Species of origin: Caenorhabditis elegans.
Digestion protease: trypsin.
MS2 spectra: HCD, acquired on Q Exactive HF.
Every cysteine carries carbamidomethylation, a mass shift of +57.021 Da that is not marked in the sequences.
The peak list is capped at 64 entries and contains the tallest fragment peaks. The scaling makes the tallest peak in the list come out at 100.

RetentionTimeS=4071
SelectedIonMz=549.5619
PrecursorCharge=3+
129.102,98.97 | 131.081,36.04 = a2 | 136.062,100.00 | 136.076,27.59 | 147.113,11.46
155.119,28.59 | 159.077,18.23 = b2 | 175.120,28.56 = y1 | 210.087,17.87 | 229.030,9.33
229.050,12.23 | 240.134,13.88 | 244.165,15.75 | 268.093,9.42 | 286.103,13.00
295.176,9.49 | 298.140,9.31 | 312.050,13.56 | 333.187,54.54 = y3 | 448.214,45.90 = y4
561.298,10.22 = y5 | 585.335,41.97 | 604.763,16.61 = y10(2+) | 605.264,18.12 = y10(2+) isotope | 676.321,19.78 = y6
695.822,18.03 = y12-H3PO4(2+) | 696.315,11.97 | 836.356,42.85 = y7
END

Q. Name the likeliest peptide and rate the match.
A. GTS(ph)IDEKCDLDASR
Confidence in the match: 0.98

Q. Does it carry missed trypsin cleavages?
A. 1: after K7.